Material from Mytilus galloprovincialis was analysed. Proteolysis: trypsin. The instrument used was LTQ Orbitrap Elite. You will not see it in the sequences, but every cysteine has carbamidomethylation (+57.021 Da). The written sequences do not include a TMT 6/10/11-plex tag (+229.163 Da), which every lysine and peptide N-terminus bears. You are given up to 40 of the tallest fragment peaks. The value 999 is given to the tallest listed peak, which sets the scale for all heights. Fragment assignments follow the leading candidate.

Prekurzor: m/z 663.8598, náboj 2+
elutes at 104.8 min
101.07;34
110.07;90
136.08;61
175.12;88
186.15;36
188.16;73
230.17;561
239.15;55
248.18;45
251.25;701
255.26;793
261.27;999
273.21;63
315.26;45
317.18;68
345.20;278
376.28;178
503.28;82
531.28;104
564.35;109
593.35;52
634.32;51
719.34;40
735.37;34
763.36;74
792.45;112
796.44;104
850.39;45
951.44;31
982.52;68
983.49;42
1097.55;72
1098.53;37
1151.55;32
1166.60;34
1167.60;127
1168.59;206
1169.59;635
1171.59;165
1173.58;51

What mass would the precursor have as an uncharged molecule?
It is 1325.705 Da, since (m/z − 1.00728) × 2 gives that value.

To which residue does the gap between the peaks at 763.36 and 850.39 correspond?
With a residue mass of 87.03, serine (S) matches the gap of 87.03.

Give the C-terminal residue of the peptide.
The residue is lysine (K).

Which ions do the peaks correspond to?
376.28: y1, 564.35: y3, 796.44: y5, 982.52: y6, 345.20: b1, 531.28: b2, 763.36: b4, 850.39: b5, 951.44: b6, 503.28: a2, 634.32: a3, 735.37: a4, 230.17: whole tag

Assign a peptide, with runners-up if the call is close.
1. DWMTSTK (0.95)

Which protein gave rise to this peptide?
Nesprin-1 (MGAL_10B088968, A0A8B6F2T3), residues 503 to 509.